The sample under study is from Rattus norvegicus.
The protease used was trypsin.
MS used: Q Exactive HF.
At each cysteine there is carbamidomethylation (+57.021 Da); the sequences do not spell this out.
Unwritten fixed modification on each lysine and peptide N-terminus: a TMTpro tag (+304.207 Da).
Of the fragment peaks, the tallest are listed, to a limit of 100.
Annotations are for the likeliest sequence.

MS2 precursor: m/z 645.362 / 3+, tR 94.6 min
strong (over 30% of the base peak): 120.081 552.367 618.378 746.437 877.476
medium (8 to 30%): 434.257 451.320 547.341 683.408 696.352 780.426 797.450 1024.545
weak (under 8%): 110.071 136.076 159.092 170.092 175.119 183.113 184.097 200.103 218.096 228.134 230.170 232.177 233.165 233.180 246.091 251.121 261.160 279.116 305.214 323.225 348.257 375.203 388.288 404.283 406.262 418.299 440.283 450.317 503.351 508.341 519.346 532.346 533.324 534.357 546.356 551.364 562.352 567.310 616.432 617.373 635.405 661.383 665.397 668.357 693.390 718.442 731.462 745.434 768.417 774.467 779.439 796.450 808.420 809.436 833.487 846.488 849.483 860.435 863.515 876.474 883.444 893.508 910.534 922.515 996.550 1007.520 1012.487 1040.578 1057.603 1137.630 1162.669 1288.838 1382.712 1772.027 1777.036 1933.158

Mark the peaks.
y1	451.32
y2	552.37
y3	683.41
y4	797.45
y5	910.53
y6	1057.60
b1	434.26
b2	547.34
b3	618.38
b4	746.44
b5	877.48
b6	1024.55
b7	1137.63
b9	1382.71
y2-H2O	534.36
y3-H2O	665.40
y4-H2O	779.44
y4-NH3	780.43
y5-NH3	893.51
y6-NH3	1040.58
b6-NH3	1007.52
a1	406.26
a2	519.35
a4	718.44
a5	849.48
a6	996.55
int(AQ)	200.10
int(NM-CO)	218.10
int(LN)	228.13
int(FL-CO)	233.17
int(NM)	246.09
int(MF-CO)	251.12
int(FL)	261.16
int(MF)	279.12
int(FLN)	375.20
F immonium	120.08
intact tag	305.21

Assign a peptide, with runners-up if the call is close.
EIAQMFLNMTK
Estimated confidence: very high
Could also be: none

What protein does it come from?
DNA topoisomerase (Top3b, D4A9Z2), residues 268 to 278.

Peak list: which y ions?
y1, y2, y3, y4, y5 and y6.

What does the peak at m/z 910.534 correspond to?
The peak at m/z 910.534 belongs to y5, i.e. the last 5 residues (LNMTK), charge 1+.

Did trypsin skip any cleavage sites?
None were missed.